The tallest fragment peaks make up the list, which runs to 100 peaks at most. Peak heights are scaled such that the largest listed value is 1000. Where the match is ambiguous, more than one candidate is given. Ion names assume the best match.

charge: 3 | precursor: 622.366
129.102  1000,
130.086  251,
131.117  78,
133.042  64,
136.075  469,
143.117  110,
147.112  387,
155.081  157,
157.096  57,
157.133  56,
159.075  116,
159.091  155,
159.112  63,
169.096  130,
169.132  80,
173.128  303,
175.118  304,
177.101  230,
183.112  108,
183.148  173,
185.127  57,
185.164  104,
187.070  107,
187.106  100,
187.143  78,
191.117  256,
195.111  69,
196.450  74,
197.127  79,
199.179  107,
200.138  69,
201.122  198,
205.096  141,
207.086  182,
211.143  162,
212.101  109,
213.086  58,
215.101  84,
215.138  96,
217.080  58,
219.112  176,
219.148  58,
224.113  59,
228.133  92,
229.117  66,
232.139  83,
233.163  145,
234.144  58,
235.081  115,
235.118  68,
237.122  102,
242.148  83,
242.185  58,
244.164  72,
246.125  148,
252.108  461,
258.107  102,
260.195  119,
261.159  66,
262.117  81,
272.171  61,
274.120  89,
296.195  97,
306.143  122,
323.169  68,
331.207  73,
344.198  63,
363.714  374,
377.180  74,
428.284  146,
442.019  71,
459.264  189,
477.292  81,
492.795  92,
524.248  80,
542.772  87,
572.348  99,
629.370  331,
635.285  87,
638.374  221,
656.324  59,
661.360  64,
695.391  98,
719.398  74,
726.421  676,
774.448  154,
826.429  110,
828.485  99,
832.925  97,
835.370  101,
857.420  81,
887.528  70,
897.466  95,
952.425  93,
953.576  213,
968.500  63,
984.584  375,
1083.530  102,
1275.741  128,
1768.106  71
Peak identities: y1 at 147.112; y2 at 260.195; y4 at 428.284; y9 at 953.576; y9++ at 477.292; y12 at 1275.741; y12++ at 638.374; b2 at 252.108; b6++ at 344.198; b13++ at 719.398; y1-H2O at 129.102; y1-NH3 at 130.086; y2-H2O at 242.185; b2-NH3 at 235.081; a2 at 224.113
Match: HNPLKPPQPPFALPAIK (prob. 0.90)
PTMs: none | Chemical formula: C90H141N23O20 | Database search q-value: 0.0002 | Protein: Beta/gamma crystallin 'Greek key' domain-containing protein (A0A671WJC7) | Protein positions: 790-806 | Species: Sparus aurata | Order not shown by the fragments: H1-N2, P3-K5, P7-Q8, P9-L13, P14-A15
Probably co-isolated: AFTGFIVDADTPGIQVGR, charge 3, m/z 621.99; its peaks: y1 at 175.118; b2 at 219.112; y2 at 232.139; y3 at 331.207; b4 at 377.180; y4 at 459.264; b5 at 524.248; y5 at 572.348; y6 at 629.370; y7 at 726.421

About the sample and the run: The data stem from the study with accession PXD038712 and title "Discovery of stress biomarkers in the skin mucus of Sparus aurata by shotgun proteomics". The biological source of the sample is Sparus aurata. Skin mucus diluted, solubilised with DTT/EDTA buffer, cleaned up with a 2D clean-up kit, SP3 preparation, trypsin/LysC digestion; nanoLC C18 (50 cm) on Q Exactive, positive DDA top-10 HCD. The peptides come from proteins digested with trypsin. Analysis was carried out on Q Exactive.